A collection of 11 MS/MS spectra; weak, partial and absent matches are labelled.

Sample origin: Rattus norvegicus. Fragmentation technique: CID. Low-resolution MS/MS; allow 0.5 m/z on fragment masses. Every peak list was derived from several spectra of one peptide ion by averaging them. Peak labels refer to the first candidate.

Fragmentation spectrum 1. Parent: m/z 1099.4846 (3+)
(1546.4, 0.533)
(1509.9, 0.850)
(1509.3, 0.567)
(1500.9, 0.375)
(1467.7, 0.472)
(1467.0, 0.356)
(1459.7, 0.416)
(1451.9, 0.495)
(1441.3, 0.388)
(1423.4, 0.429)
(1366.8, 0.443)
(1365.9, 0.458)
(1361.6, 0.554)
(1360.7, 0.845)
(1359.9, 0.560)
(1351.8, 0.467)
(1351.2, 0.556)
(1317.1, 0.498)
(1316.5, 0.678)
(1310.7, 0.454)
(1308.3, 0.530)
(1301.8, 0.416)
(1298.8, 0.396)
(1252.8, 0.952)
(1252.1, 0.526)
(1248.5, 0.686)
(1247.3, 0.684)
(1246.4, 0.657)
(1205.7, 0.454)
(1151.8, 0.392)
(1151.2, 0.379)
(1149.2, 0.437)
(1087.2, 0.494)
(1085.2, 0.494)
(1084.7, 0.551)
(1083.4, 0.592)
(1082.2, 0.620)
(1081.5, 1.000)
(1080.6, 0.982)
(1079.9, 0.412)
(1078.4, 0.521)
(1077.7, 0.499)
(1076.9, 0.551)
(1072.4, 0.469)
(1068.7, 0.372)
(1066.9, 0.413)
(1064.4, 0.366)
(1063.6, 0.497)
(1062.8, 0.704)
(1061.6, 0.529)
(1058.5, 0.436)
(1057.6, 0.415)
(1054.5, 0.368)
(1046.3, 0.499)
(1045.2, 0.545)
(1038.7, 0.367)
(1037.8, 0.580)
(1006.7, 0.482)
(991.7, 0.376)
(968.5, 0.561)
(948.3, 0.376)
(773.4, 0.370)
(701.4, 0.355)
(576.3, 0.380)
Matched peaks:
m/z 1081.5: b10
m/z 1248.5: b24++
m/z 1317.1: y25++
m/z 1441.3: b27++
m/z 576.3: y5
Candidate: NYDGDVQSDSVAQGYGSLGM(+15.99)M(+15.99)TSVLIC(+57.02)PDGK (high)
Formula: C136H214N36O53S3
Bonds covered: 5 of 30

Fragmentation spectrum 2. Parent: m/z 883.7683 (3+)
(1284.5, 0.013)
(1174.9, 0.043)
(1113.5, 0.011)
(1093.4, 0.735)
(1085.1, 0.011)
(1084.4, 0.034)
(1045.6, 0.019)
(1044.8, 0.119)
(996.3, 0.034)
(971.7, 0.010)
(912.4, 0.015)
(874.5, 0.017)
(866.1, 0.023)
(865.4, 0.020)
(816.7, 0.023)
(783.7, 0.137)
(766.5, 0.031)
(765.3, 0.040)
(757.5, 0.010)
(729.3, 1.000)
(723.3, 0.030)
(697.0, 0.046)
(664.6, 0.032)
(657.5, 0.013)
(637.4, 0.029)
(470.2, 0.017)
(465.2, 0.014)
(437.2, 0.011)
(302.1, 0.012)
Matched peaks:
m/z 729.3: y21+++
m/z 1093.4: y21++
m/z 783.7: y22+++
m/z 1044.8: y20++
m/z 697.0: y20+++
m/z 1174.9: y22++
m/z 996.3: y19++
m/z 664.6: y19+++
m/z 816.7: y23+++
m/z 866.1: b17-H2O++
m/z 465.2: b4
m/z 302.1: b3
Candidate: SDVYPPPLGSEHNGQVAEDAVSRPK (high)
Formula: C114H177N33O40
Bonds covered: 5 of 24

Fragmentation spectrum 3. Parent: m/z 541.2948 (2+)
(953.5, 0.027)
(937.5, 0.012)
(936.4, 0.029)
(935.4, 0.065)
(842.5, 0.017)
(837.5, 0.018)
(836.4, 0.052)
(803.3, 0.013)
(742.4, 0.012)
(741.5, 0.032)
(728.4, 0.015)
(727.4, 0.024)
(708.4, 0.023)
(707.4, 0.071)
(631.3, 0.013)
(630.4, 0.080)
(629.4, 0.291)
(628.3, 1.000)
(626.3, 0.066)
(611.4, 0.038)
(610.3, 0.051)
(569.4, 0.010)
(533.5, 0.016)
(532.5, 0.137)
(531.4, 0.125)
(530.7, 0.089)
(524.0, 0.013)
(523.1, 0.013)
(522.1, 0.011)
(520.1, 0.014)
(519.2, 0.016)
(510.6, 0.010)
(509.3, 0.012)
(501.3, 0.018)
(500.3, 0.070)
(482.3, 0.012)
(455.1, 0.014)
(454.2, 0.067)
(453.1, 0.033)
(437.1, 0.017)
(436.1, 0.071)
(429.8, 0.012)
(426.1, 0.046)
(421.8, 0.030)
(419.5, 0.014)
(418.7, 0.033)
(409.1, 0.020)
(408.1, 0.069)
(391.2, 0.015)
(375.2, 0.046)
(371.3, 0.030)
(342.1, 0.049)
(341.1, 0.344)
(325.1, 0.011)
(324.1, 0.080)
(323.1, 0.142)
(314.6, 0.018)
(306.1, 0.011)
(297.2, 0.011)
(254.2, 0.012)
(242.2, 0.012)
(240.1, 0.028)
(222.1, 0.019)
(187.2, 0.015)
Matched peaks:
m/z 628.3: y5
m/z 341.1: b3
m/z 629.4: y5 isotope
m/z 323.1: b3-H2O
m/z 532.5: precursor-H2O++
m/z 531.4: y4
m/z 707.4: b6
m/z 454.2: b4
m/z 935.4: b8
m/z 610.3: y5-H2O
m/z 375.2: y3
m/z 741.5: y6
m/z 371.3: y6++
m/z 421.8: y7++
m/z 936.4: b8 isotope
m/z 240.1: b2
m/z 953.5: y8-NH3
m/z 708.4: b6 isotope
m/z 455.1: b4 isotope
m/z 742.4: y6 isotope
Candidate: Q(-17.03)QTLPRPMK (very high)
Formula: C47H80N14O13S
Bonds covered: 6 of 8

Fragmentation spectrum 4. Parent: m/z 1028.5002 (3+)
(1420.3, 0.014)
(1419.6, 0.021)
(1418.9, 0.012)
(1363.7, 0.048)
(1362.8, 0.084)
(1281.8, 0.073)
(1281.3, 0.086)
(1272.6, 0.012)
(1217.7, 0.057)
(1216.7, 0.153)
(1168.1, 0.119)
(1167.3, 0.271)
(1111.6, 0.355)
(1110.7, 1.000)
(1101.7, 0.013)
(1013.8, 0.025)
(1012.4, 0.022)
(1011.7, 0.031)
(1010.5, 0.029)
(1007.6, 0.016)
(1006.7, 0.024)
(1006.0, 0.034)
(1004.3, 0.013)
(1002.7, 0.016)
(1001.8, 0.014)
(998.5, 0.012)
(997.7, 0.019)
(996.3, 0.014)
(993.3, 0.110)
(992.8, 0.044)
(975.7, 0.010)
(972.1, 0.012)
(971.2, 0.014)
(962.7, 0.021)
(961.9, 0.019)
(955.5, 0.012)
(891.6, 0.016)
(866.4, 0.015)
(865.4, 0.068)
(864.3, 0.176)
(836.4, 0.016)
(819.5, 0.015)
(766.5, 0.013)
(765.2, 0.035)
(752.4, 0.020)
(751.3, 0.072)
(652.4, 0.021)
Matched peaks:
m/z 1110.7: y19++
m/z 1167.3: y20++
m/z 864.3: b7
m/z 1216.7: y21++
m/z 1281.3: y22++
m/z 1362.8: y23++
m/z 751.3: b6
m/z 865.4: b7 isotope
m/z 1419.6: y24++
m/z 652.4: b5
m/z 752.4: b6 isotope
Candidate: VFLYEVIPEAPFFLEC(+57.02)NSFTSPDPHK (high)
Formula: C146H207N31O41S
Bonds covered: 6 of 25

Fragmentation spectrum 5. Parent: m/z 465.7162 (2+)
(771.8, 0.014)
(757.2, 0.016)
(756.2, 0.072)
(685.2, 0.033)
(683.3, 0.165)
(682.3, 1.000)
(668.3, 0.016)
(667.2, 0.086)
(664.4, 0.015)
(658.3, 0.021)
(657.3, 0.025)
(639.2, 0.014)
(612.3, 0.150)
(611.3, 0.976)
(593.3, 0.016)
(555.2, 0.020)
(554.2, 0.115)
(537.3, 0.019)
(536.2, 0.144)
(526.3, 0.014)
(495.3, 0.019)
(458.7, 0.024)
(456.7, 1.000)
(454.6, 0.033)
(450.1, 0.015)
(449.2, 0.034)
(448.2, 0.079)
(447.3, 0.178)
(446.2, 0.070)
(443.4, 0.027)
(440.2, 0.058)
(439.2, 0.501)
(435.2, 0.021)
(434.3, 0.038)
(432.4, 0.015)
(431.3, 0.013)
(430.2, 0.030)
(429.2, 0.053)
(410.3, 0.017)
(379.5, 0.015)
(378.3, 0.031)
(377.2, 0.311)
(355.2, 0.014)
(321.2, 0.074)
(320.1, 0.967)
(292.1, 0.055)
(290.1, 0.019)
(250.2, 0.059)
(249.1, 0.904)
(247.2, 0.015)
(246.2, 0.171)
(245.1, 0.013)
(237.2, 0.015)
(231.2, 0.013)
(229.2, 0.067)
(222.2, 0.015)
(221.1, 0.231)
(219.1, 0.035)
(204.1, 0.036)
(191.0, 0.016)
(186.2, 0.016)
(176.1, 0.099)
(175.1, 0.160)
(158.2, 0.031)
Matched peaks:
m/z 456.7: precursor-H2O++
m/z 682.3: y6
m/z 611.3: y5
m/z 320.1: b3
m/z 249.1: b2
m/z 377.2: y3
m/z 221.1: a2
m/z 246.2: y2
m/z 683.3: y6 isotope
m/z 175.1: y1
m/z 612.3: y5 isotope
m/z 536.2: b5-H2O
m/z 554.2: b5
m/z 667.2: b6-H2O
m/z 756.2: b7
m/z 446.2: y4-H2O
m/z 229.2: y2-NH3
m/z 292.1: a3
m/z 685.2: b6
m/z 378.3: y3 isotope
m/z 657.3: a6
m/z 555.2: b5 isotope
m/z 537.3: b5-H2O isotope
m/z 757.2: b7 isotope
Candidate: Q(-17.03)HAFSMAR (very high)
Formula: C40H59N13O11S
Bonds covered: 5 of 7

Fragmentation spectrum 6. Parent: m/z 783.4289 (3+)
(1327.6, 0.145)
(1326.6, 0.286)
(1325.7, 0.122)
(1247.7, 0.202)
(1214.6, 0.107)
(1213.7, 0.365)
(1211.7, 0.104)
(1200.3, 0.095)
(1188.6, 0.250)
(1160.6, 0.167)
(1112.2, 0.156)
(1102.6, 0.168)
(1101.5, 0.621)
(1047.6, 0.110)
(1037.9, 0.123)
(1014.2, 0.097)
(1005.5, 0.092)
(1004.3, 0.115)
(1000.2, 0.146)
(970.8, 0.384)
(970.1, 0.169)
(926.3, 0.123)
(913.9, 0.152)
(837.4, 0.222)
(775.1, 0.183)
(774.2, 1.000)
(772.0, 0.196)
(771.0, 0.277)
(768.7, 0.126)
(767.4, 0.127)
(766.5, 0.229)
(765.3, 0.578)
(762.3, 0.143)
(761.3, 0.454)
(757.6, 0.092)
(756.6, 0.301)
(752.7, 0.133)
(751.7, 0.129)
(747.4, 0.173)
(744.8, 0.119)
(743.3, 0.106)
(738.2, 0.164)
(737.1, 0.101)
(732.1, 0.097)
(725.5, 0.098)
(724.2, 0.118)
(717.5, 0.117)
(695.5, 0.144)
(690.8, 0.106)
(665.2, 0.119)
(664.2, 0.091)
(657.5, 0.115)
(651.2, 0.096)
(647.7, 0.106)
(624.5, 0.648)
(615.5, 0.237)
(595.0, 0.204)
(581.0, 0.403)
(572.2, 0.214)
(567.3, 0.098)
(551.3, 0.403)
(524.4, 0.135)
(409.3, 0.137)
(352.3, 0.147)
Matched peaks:
m/z 624.5: b12++
m/z 1101.5: y10
m/z 761.3: y7
m/z 581.0: b11++
m/z 551.3: y10++
m/z 970.8: b19++
m/z 756.6: y14++
m/z 1188.6: y11
m/z 837.4: b8
m/z 595.0: y11++
m/z 1247.7: b12
m/z 1102.6: y10 isotope
m/z 1160.6: b11
m/z 913.9: b18++
m/z 762.3: y7 isotope
m/z 409.3: y3
m/z 524.4: b10++
m/z 1047.6: b10
m/z 737.1: b14++
m/z 1014.2: b20++
m/z 651.2: y12++
Candidate: RPGTLSPQPLLSPQDPAALSFR (very high)
Formula: C105H170N30O31
Bonds covered: 9 of 21

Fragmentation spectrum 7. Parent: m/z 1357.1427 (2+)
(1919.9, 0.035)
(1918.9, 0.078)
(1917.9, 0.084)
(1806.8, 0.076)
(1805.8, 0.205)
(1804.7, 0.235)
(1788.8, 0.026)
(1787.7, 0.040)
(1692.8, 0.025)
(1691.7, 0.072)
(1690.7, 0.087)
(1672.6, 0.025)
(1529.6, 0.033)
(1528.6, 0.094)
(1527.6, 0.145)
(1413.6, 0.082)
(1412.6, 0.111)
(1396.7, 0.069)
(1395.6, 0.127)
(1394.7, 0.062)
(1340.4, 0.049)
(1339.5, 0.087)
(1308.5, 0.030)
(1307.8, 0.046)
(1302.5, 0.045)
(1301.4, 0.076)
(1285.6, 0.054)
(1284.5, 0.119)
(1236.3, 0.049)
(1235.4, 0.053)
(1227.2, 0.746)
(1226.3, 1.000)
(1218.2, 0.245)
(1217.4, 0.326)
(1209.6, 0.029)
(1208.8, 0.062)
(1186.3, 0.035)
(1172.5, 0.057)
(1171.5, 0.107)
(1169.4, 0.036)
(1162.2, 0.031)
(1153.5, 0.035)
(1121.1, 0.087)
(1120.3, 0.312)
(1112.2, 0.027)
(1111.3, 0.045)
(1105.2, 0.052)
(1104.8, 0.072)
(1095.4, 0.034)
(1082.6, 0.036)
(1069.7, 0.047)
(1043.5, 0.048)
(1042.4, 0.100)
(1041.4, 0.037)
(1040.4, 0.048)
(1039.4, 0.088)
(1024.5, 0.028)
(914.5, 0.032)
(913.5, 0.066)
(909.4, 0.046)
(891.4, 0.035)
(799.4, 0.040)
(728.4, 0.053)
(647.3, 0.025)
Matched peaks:
m/z 1226.3: y21++
m/z 1120.3: y19++
m/z 1804.7: y15
m/z 1805.8: y15 isotope
m/z 1527.6: y13
m/z 1395.6: y12-NH3
m/z 1284.5: y11
m/z 1412.6: y12
m/z 1171.5: y10
m/z 1042.4: y9
m/z 1528.6: y13 isotope
m/z 1690.7: y14
m/z 1917.9: y16
m/z 1413.6: y12 isotope
m/z 1918.9: y16 isotope
m/z 1301.4: b11
m/z 1691.7: y14 isotope
m/z 1396.7: y12-NH3 isotope
m/z 913.5: y8
m/z 1394.7: y12-H2O
m/z 1172.5: y10 isotope
m/z 1285.6: y11 isotope
m/z 728.4: y6
m/z 1043.5: y9 isotope
m/z 909.4: b8
m/z 1302.5: b11 isotope
m/z 1787.7: y15-NH3
m/z 799.4: y7
m/z 1169.4: b10-NH3
m/z 1153.5: y10-H2O
m/z 891.4: b8-H2O
m/z 1186.3: b10
m/z 914.5: y8 isotope
m/z 1024.5: y9-H2O
m/z 1788.8: y15-NH3 isotope
m/z 1672.6: y14-H2O
Candidate: VYPDTGYINYDQLEENASLFHPK (very high)
Formula: C124H177N29O40
Bonds covered: 13 of 22

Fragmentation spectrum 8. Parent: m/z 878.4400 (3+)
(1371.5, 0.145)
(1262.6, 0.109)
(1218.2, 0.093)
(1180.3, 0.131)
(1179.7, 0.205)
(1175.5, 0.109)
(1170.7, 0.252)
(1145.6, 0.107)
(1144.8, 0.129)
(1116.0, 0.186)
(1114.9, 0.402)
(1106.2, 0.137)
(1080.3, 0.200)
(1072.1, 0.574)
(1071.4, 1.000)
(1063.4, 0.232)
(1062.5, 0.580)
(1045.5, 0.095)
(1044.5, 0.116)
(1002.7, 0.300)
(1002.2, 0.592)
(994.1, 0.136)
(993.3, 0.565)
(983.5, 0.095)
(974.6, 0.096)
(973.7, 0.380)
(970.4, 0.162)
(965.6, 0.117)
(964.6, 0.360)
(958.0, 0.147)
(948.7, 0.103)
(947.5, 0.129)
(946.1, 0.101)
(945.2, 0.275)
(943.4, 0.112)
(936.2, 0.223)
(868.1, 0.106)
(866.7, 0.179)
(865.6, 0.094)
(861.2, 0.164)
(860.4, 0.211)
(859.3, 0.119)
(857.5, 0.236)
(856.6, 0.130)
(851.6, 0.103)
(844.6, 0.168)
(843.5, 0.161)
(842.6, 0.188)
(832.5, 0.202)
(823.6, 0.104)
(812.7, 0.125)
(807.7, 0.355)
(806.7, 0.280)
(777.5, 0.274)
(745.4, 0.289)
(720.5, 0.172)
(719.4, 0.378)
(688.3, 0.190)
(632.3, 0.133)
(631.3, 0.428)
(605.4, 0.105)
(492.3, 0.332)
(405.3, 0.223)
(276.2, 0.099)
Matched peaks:
m/z 1071.4: b23++
m/z 1002.2: y21++
m/z 1062.5: y9
m/z 631.3: b6
m/z 1114.9: b24++
m/z 973.7: y20++
m/z 719.4: y6
m/z 964.6: y20-H2O++
m/z 492.3: y4
m/z 745.4: b8 or y14++
m/z 945.2: y19++
m/z 777.5: b18-H2O++
m/z 1170.7: b25-H2O++
m/z 1063.4: y9 isotope
m/z 405.3: y3
m/z 1179.7: b25++
m/z 832.5: y7
m/z 1080.3: y23++
m/z 688.3: b7
m/z 842.6: b9
m/z 720.5: y6 isotope
m/z 970.4: b11
m/z 958.0: b21++
m/z 1106.2: b24-H2O++
m/z 632.3: b6 isotope
m/z 947.5: y8
m/z 1144.8: y24++
m/z 1044.5: y9-H2O
m/z 1175.5: y10
m/z 1262.6: y11
m/z 868.1: y17++
m/z 605.4: y5
m/z 823.6: y16-H2O++
m/z 276.2: y2
m/z 1218.2: y25++
Candidate: VVFEGVGGPGASSGGLSIDDINLSETR (very high)
Formula: C112H181N31O42
Bonds covered: 19 of 26

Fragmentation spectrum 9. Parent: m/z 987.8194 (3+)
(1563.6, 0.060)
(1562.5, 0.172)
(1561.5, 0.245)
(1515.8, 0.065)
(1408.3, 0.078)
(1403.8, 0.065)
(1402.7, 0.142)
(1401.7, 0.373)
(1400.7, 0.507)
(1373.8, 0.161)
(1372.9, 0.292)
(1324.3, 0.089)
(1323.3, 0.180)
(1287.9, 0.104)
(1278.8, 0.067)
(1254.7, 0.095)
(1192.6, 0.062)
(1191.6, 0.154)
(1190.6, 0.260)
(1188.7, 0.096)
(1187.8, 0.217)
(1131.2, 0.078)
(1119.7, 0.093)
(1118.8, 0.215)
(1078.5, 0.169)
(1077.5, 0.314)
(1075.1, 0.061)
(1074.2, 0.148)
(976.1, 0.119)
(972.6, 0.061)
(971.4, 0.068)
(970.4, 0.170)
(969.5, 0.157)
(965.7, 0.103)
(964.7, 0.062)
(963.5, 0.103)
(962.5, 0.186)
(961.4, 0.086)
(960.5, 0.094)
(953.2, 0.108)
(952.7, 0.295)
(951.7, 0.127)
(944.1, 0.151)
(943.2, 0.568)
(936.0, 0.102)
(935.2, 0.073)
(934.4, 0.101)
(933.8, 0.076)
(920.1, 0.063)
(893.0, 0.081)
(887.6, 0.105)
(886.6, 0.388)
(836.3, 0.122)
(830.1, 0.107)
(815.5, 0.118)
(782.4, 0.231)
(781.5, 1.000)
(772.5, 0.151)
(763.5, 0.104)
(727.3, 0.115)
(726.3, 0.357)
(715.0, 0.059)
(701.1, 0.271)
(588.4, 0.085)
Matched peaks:
m/z 781.5: b15++
m/z 943.2: b18++
m/z 1400.7: y13
m/z 886.6: b17++
m/z 1401.7: y13 isotope
m/z 726.3: b6
m/z 1077.5: y10
m/z 1372.9: b26++
m/z 1190.6: y11
m/z 1561.5: b15
m/z 1187.8: b22++
m/z 1118.8: y22++
m/z 962.5: y9
m/z 1323.3: b25++
m/z 1562.5: b15 isotope
m/z 1078.5: y10 isotope
m/z 1191.6: y11 isotope
m/z 1074.2: b20++
m/z 815.5: y8
m/z 727.3: b6 isotope
m/z 830.1: b16++
m/z 963.5: y9 isotope
m/z 936.0: y27+++
m/z 588.4: y6
m/z 1408.3: b27++
m/z 1131.2: b21++
m/z 933.8: b18-H2O++
m/z 1515.8: y14
Candidate: RHDSTEPSSTSSSSDPILDFNISLAVAK (very high)
Formula: C125H201N35O48
Bonds covered: 14 of 27

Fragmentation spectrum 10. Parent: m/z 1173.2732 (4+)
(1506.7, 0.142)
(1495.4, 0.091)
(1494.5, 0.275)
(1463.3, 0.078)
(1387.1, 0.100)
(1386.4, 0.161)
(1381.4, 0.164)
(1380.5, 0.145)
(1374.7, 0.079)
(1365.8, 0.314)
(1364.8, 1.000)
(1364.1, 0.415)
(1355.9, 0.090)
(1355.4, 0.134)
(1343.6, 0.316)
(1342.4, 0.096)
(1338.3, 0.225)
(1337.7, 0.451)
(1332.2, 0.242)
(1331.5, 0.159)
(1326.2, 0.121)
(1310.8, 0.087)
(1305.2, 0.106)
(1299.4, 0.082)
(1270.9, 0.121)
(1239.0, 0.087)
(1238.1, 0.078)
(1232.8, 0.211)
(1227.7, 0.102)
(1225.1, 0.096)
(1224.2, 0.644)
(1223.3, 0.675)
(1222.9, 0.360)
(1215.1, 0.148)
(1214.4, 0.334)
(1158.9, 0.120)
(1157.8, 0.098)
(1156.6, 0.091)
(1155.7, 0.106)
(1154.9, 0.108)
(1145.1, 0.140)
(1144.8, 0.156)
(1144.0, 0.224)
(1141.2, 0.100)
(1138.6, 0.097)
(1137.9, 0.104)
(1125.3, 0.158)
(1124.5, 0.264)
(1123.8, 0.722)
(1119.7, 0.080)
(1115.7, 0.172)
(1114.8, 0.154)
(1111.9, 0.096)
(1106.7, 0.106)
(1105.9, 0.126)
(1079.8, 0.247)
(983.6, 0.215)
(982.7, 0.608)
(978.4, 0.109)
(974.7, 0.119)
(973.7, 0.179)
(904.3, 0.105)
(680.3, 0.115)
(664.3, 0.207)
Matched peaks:
m/z 1123.8: y20++
m/z 1223.3: b21++
m/z 982.7: y17++
m/z 1364.1: b24++
m/z 1494.5: b26++
m/z 1079.8: b18++
m/z 1144.0: b19++
m/z 664.3: y5
m/z 978.4: y8
Candidate: TNPNHPTLWRPEYGSYMIEGTPGQPYGGTM(+15.99)SEFNTVEDNMR (moderate) / TNPNHPTLWRPEYGSYMIEGTPGQPYGGTMSEFNTVEDNM(+15.99)R (very low)
Localization is not certain.

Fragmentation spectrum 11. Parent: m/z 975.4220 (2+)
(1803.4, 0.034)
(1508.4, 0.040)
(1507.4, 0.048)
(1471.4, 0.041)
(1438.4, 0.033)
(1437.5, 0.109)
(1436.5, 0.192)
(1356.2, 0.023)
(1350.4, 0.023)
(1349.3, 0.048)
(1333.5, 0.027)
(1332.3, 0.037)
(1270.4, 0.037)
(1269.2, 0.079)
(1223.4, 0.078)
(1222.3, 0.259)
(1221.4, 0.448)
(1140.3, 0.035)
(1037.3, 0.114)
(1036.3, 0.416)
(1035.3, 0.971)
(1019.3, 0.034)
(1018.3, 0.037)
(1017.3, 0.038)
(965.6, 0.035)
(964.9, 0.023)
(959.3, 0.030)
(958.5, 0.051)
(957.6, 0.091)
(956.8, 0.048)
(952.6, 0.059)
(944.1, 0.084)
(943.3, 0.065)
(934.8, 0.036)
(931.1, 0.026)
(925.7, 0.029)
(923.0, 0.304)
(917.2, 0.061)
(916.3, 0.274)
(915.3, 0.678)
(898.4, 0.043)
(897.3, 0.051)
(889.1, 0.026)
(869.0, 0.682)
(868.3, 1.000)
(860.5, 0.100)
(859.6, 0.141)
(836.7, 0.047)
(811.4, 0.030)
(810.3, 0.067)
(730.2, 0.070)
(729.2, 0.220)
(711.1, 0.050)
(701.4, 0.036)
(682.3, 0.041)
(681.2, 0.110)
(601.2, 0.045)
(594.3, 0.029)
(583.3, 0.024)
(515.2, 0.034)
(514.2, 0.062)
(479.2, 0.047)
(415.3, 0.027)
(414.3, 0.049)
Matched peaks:
m/z 868.3: y15++
m/z 1035.3: y9
m/z 915.3: b8
m/z 1221.4: y10
m/z 1036.3: y9 isotope
m/z 916.3: b8 isotope
m/z 1222.3: y10 isotope
m/z 729.2: b7
m/z 1436.5: y12
m/z 681.2: y6
m/z 1437.5: y12 isotope
m/z 730.2: b7 isotope
m/z 810.3: y7
m/z 514.2: b5
m/z 897.3: b8-H2O
m/z 711.1: b7-H2O
m/z 1507.4: y13
m/z 479.2: y4
m/z 601.2: b6
m/z 682.3: y6 isotope
m/z 1471.4: b13
m/z 1508.4: y13 isotope
m/z 1017.3: y9-H2O
m/z 1140.3: b10
m/z 811.4: y7 isotope
m/z 925.7: y16++
m/z 594.3: y5
m/z 583.3: b6-H2O
Candidate: VDPMASQWPQESDM(+15.99)GQK (very high)
Formula: C81H124N22O30S2
Bonds covered: 11 of 16